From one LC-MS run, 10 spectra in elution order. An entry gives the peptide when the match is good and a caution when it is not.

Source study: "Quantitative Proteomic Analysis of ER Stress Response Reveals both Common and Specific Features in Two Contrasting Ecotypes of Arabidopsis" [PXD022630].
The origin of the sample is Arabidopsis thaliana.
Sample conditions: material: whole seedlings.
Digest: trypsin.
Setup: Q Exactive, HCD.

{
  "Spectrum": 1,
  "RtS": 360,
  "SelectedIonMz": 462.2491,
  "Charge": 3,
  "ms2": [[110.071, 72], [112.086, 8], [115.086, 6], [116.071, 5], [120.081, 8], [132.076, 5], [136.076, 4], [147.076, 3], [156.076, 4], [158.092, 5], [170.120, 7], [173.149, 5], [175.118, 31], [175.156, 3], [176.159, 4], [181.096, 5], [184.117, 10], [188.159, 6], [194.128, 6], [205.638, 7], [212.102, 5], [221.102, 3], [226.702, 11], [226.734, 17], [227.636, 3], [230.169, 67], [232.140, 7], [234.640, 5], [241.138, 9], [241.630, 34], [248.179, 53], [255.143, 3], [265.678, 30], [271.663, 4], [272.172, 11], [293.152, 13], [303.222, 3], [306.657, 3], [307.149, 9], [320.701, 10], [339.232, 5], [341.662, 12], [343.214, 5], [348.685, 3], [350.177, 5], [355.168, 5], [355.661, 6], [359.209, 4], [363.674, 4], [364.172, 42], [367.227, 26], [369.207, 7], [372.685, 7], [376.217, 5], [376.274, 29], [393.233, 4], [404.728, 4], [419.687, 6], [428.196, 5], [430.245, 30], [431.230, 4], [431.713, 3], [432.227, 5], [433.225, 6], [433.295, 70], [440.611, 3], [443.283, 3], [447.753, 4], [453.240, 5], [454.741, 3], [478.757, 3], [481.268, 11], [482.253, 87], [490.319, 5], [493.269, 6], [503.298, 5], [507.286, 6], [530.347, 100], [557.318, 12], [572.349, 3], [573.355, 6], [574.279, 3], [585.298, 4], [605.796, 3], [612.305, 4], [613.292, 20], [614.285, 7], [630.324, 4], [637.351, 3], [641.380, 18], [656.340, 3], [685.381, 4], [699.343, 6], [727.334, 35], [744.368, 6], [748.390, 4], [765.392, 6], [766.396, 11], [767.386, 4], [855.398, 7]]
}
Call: [+229.1629]-HN[+0.9840]MNQPGK[+229.1629]
Confidence: 0.95
Runners-up: -
Interpreted peaks: 110.071 [immonium H] | 184.117 [b1(2+)] | 230.169 [cleaved tag] | 241.630 [b2(2+)] | 265.678 [y3(2+)] | 307.149 [b3(2+)] | 339.232 [a1] | 355.168 [b4-H2O(2+)] | 355.661 [b4-NH3(2+)] | 364.172 [b4(2+)] | 367.227 [b1] | 376.274 [y1] | 419.687 [b5-NH3(2+)] | 428.196 [b5(2+)] | 433.295 [y2] | 482.253 [b2] | 530.347 [y3] | 585.298 [a3] | 613.292 [b3] | 614.285 [b3 M+1] | 641.380 [y4-NH3] | 699.343 [a4] | 727.334 [b4] | 855.398 [b5]

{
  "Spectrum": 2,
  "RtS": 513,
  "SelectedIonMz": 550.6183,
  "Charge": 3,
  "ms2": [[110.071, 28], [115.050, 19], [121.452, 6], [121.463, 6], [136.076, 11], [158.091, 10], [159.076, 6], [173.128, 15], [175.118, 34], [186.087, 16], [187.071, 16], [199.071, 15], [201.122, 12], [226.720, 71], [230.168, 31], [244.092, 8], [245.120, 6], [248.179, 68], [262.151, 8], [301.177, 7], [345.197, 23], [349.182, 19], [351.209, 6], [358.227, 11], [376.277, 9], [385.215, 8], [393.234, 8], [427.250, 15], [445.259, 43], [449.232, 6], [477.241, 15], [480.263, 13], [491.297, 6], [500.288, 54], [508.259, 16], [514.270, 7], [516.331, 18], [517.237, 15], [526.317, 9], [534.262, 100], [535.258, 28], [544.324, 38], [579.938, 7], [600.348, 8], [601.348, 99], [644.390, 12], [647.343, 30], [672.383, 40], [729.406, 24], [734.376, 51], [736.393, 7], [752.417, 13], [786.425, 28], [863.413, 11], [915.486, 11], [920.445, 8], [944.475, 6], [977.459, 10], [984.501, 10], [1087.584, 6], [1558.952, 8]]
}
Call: [+229.1629]-GASVGAGGESLGQSSR via the M+1 peak
Confidence: 0.99
Runners-up: -
Interpreted peaks: 115.050 [internal GG] | 158.091 [y1-NH3] | 159.076 [internal AS] | 173.128 [internal SL-CO] | 175.118 [y1] | 186.087 [internal GQ] | 187.071 [internal GE] | 201.122 [internal SL] | 230.168 [cleaved tag] | 244.092 [internal GGE] | 245.120 [y2-NH3] | 262.151 [y2] | 349.182 [y3] | 358.227 [b2] | 427.250 [b3-H2O] | 445.259 [b3] | 477.241 [y4] | 516.331 [a4] | 517.237 [y5-NH3] | 526.317 [b4-H2O] | 534.262 [y5] | 535.258 [y5 M+1] | 544.324 [b4] | 601.348 [b5] | 644.390 [a6] | 647.343 [y6] | 672.383 [b6] | 729.406 [b7] | 734.376 [y7] | 786.425 [b8] | 863.413 [y8] | 920.445 [y9] | 977.459 [y10] | 984.501 [b10-H2O]

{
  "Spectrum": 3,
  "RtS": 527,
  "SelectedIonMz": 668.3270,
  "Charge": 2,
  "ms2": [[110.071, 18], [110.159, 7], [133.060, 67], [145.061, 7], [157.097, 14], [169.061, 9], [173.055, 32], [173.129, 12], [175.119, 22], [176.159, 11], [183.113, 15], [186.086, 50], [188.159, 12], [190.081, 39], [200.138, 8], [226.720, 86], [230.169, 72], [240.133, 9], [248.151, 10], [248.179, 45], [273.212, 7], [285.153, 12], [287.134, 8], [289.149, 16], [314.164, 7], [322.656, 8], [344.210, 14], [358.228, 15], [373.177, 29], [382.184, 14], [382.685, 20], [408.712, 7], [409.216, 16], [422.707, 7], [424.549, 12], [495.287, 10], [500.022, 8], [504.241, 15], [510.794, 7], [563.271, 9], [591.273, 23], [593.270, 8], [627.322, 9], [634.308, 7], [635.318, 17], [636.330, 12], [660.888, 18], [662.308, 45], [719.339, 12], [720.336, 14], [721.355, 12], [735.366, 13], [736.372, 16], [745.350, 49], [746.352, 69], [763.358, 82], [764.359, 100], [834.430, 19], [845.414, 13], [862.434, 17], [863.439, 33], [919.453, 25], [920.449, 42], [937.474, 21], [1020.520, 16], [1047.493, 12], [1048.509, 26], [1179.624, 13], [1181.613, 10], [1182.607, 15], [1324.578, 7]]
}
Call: [+229.1629]-NC[+57.0215]SATVGQVGN
Confidence: 0.99
Runners-up: -
Interpreted peaks: 133.060 [y1] | 173.055 [y2-NH3] | 190.081 [y2] | 230.169 [cleaved tag] | 285.153 [internal VGQ] | 289.149 [y3] | 344.210 [b1] | 504.241 [b2] | 563.271 [a3] | 591.273 [b3] | 634.308 [a4] | 662.308 [b4] | 735.366 [a5] | 745.350 [b5-H2O] | 763.358 [b5] | 834.430 [a6] | 862.434 [b6] | 919.453 [b7] | 1047.493 [b8]

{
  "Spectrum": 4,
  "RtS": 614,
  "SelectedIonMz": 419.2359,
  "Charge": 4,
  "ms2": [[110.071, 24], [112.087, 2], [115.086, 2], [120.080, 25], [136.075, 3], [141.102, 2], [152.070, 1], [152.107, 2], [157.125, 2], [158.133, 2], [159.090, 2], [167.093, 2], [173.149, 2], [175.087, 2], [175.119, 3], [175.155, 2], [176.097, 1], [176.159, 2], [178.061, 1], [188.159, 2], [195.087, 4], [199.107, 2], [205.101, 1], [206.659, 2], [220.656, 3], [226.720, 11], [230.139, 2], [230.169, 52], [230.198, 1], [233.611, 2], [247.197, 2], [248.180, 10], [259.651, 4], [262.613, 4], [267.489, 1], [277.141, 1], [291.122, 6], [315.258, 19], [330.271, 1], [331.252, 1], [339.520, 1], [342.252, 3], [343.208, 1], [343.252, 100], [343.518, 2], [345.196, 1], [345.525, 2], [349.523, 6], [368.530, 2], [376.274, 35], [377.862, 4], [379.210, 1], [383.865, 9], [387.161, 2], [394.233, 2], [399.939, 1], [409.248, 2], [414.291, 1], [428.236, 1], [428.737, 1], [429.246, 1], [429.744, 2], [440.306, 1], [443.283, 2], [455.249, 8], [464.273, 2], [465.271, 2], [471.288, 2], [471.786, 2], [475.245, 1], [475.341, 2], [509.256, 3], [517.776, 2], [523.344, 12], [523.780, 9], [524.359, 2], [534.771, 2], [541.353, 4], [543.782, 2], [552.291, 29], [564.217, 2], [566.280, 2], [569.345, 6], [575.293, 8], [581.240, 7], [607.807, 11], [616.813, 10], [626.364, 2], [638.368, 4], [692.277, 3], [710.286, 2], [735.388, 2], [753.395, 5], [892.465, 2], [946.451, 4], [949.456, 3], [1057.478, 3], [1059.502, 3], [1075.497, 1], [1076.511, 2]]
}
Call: [+229.1629]-LPEGHRDDFK[+229.1629] via the M+2 peak
Confidence: 0.99
Runners-up: -
Interpreted peaks: 110.071 [immonium H] | 112.087 [immonium R-NH3] | 120.080 [immonium F] | 167.093 [internal GH-CO] | 195.087 [internal GH] | 230.169 [cleaved tag] | 315.258 [a1] | 343.252 [b1] | 345.525 [b7(3+)] | 349.523 [y6(3+)] | 368.530 [y7(3+)] | 376.274 [y1] | 383.865 [b8(3+)] | 387.161 [internal RDD] | 440.306 [b2] | 455.249 [y5(2+)] | 517.776 [b7(2+)] | 523.344 [y2] | 523.780 [y6(2+)] | 541.353 [a3] | 543.782 [y7-NH3(2+)] | 552.291 [y7(2+)] | 569.345 [b3] | 575.293 [b8(2+)] | 607.807 [y8-H2O(2+)] | 616.813 [y8(2+)] | 626.364 [b4] | 638.368 [y3] | 735.388 [y4-H2O] | 753.395 [y4] | 892.465 [y5-NH3]

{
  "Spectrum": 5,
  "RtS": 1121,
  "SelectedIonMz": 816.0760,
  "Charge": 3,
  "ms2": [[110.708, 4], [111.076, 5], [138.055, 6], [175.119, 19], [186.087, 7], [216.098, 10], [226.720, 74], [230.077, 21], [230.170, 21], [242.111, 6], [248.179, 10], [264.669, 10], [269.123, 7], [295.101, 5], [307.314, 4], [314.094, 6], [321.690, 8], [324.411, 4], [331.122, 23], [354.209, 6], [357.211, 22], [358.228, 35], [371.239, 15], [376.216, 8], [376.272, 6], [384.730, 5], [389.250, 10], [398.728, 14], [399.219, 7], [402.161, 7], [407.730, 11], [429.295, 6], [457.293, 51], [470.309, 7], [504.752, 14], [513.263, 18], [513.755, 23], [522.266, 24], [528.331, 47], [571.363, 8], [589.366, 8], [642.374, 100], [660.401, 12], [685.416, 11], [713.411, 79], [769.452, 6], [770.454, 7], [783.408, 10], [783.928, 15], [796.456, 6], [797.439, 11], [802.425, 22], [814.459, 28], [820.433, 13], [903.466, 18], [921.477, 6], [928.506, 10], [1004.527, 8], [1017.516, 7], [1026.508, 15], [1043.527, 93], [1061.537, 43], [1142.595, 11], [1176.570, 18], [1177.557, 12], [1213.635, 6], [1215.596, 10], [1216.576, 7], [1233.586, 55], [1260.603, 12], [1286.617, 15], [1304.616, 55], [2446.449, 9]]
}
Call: not identified

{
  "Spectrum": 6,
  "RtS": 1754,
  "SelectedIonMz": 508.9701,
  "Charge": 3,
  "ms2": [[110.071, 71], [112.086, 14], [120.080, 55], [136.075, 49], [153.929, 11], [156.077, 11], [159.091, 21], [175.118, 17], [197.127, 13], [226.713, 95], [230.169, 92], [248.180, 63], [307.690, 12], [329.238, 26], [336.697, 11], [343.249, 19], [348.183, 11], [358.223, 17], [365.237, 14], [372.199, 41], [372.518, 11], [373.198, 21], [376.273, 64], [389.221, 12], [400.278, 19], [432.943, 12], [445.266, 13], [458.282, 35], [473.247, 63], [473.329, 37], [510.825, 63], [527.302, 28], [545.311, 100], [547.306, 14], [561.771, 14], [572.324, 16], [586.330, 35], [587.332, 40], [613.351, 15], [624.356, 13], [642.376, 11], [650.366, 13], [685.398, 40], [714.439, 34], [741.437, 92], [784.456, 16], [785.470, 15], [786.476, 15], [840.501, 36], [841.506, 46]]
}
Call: [+229.1629]-VESPVVVITGAS[-18.0106]R
Confidence: 0.70
Runners-up: [+229.1629]-VESPVVVIT[-18.0106]GASR (confidence 0.15); other (confidence 0.15)
These differ only in where the modification sits.
Interpreted peaks for the leading candidate: 112.086 [immonium R-NH3] | 175.118 [y1] | 230.169 [cleaved tag] | 329.238 [b1] | 372.199 [y4] | 373.198 [y4 M+1] | 458.282 [b2] | 473.247 [y5] | 527.302 [b3-H2O] | 545.311 [b3] | 586.330 [y6] | 624.356 [b4-H2O] | 685.398 [y7] | 741.437 [b5] | 784.456 [y8] | 785.470 [y8 M+1] | 786.476 [y8 M+2] | 840.501 [b6]

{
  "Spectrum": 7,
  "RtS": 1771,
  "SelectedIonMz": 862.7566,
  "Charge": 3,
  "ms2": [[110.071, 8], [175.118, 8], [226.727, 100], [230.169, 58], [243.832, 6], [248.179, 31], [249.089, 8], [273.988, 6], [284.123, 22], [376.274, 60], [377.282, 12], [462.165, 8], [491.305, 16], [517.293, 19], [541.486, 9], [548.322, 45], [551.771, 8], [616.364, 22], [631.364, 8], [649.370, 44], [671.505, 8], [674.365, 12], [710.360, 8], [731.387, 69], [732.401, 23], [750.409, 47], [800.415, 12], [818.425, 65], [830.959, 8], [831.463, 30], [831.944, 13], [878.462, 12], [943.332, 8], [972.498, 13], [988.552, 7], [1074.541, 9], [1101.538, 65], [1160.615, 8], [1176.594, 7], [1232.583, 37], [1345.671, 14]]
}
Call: [+229.1629]-TWVDSPGEMIM[+15.9949]TNQTTGDK[+229.1629] via the M+1 peak
Confidence: 0.98
Runners-up: -
Interpreted peaks: 230.169 [cleaved tag] | 249.089 [internal M[+15.9949]T] | 284.123 [internal PGE] | 376.274 [y1] | 377.282 [y1 M+1] | 491.305 [y2] | 517.293 [b2] | 548.322 [y3] | 616.364 [b3] | 631.364 [y4-H2O] | 649.370 [y4] | 731.387 [b4] | 732.401 [y5-H2O] | 750.409 [y5] | 800.415 [b5-H2O] | 818.425 [b5] | 878.462 [y6] | 972.498 [b7] | 1101.538 [b8] | 1176.594 [y9-CH4SO] | 1232.583 [b9] | 1345.671 [b10]

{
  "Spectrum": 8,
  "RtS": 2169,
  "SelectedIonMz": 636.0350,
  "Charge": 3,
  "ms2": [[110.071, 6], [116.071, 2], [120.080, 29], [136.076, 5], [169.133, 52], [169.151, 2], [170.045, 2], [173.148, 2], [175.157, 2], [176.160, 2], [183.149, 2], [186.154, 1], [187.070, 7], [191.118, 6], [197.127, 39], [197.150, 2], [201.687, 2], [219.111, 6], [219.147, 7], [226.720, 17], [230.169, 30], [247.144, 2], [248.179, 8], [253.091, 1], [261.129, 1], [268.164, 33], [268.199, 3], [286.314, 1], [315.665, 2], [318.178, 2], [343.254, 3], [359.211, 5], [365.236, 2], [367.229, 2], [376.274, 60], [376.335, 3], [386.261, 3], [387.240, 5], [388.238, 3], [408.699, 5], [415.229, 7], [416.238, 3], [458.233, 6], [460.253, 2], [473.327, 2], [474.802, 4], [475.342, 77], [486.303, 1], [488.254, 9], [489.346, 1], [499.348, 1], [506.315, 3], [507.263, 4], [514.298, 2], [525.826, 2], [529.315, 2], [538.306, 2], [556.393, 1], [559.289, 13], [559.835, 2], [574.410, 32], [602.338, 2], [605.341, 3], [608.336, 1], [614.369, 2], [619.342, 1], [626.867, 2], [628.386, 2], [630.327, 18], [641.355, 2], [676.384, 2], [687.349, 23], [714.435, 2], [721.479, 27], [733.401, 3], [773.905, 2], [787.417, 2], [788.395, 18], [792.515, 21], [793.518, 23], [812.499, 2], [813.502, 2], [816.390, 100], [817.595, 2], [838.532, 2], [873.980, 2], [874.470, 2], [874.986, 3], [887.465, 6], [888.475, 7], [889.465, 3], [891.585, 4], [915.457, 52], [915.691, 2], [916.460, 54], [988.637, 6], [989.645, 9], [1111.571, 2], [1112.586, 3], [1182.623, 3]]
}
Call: [+229.1629]-EEAAGEVPVAFVVK[+229.1629] via the M+3 peak
Confidence: 0.99
Runners-up: -
Interpreted peaks: 120.080 [immonium F] | 169.133 [internal VP-CO] | 187.070 [internal GE] | 191.118 [internal AF-CO] | 197.127 [internal VP] | 219.111 [internal AF] | 219.147 [internal FV-CO] | 230.169 [cleaved tag] | 247.144 [internal FV] | 268.164 [internal PVA] | 318.178 [internal VAF] | 359.211 [b1] | 367.229 [internal VPVA] | 376.274 [y1] | 415.229 [internal PVAF] | 416.238 [internal PVAF M+1] | 475.342 [y2] | 486.303 [y7-NH3(2+)] | 488.254 [b2] | 514.298 [internal PVAFV] | 556.393 [y3-H2O] | 559.289 [b3] | 574.410 [y3] | 602.338 [a4] | 628.386 [y10-H2O(2+)] | 630.327 [b4] | 687.349 [b5] | 721.479 [y4] | 788.395 [a6] | 792.515 [y5] | 793.518 [y5 M+1] | 816.390 [b6] | 887.465 [a7] | 888.475 [a7 M+1] | 889.465 [a7 M+2] | 891.585 [y6] | 915.457 [b7] | 916.460 [b7 M+1] | 988.637 [y7] | 989.645 [y7 M+1] | 1111.571 [b9] | 1112.586 [b9 M+1] | 1182.623 [b10]

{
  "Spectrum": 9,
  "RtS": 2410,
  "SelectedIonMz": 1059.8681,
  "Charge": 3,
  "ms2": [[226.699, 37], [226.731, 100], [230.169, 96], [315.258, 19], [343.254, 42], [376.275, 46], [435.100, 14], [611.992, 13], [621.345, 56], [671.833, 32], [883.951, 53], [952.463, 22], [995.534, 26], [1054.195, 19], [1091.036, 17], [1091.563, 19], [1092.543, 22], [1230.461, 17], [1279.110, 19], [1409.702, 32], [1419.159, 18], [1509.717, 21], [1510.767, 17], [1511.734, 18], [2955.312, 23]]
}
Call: [+229.1629]-LYDMEAAYRPIVDGELDTQNFEK[+229.1629] via the M+2 peak
Confidence: 0.90
Runners-up: -
Interpreted peaks: 230.169 [cleaved tag] | 315.258 [a1] | 343.254 [b1] | 376.275 [y1] | 621.345 [b3] | 671.833 [b9(2+)] | 883.951 [b13(2+)] | 952.463 [b6] | 995.534 [y6] | 1091.036 [b17(2+)] | 1092.543 [y7-H2O] | 1409.702 [y10]

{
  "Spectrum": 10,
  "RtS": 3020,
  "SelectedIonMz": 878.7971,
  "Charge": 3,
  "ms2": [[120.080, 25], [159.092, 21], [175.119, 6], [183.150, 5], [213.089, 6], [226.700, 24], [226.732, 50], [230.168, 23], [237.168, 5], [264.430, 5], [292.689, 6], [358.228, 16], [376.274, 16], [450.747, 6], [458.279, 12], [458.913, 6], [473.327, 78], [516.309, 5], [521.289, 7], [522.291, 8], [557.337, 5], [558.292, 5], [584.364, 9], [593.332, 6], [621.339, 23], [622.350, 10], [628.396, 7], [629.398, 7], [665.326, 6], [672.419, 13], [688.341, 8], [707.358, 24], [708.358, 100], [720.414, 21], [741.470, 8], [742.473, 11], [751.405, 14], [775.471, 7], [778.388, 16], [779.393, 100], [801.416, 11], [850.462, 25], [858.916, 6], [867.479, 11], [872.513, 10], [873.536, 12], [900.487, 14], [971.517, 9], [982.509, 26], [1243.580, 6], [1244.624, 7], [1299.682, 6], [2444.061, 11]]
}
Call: [+229.1629]-DLYVFDFNTQTWSIAQPK[+229.1629] via the M+3 peak
Confidence: 0.70
Runners-up: [+229.1629]-DLYVFDFN[+0.9840]TQTWSIAQPK[+229.1629] via the M+2 peak (confidence 0.20)
Deamidation and a 13C precursor both add about 1 Da.
Interpreted peaks for the leading candidate: 120.080 [immonium F] | 159.092 [immonium W] | 230.168 [cleaved tag] | 237.168 [y2(2+)] | 292.689 [y3-NH3(2+)] | 376.274 [y1] | 458.279 [b2] | 473.327 [y2] | 521.289 [y7-NH3(2+)] | 584.364 [y3-NH3] | 593.332 [a3] | 621.339 [b3] | 622.350 [b3 M+1] | 672.419 [y4] | 720.414 [b4] | 867.479 [b5] | 872.513 [y6] | 982.509 [b6]